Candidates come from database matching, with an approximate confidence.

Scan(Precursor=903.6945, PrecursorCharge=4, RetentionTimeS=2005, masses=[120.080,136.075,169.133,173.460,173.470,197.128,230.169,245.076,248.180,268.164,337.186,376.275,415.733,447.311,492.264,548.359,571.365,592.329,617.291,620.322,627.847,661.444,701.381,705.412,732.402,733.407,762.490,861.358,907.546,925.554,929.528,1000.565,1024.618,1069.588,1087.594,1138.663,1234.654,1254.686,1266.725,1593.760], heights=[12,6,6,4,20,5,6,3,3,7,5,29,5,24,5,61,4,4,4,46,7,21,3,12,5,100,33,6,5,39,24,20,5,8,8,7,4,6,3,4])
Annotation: 376.275 y1 | 447.311 y2 | 548.359 y3 | 661.444 y4 | 762.490 y5 | 925.554 y6 | 1024.618 y7 | 1138.663 y8 | 1266.725 y10 | 492.264 b2 | 620.322 b3 | 733.407 b4 | 929.528 b6 | 1000.565 b7 | 1087.594 b8 | 1234.654 b9 | 1593.760 b12 | 907.546 y6-H2O | 1069.588 b8-H2O | 592.329 a3 | 705.412 a4 | 169.133 internal-PV-CO | 197.128 internal-PV | 245.076 internal-DE | 268.164 internal-PVA | 617.291 internal-PVASFD | 120.080 imm(F) | 136.075 imm(Y) | 230.169 tag ion
Possible sequences:
#1 [TMT6plex]-DFQIPVASFDEDC[Carbamidomethyl]GTTAFDGANVYTITAK[TMT6plex] (0.99)
Formula: C155[13C]8H245N35[15N]2O53S | Calculated monoisotopic mass: 3610.7543 Da | Precursor error: -1.5 ppm | Matched intensity: 88% | Bond coverage: 17 of 28 | Species: Chaetomium thermophilum | Observed mass: 3610.749 Da

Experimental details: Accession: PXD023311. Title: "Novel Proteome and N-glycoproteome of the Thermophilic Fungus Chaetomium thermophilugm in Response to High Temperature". Species of origin: Thermochaetoides thermophila. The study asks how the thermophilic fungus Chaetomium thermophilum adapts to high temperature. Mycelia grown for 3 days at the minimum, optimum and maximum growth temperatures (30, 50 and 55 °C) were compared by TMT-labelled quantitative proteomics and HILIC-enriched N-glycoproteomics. Recorded for this sample: strain: CGMCC 3.17990; material: mycelium; medium: CCM medium; time: 3 days growth; temperature: 30, 50 and 55 °C mixed in one TMT set; fraction: 17. The sample was digested using trypsin. Acquired on Q Exactive Plus with HCD.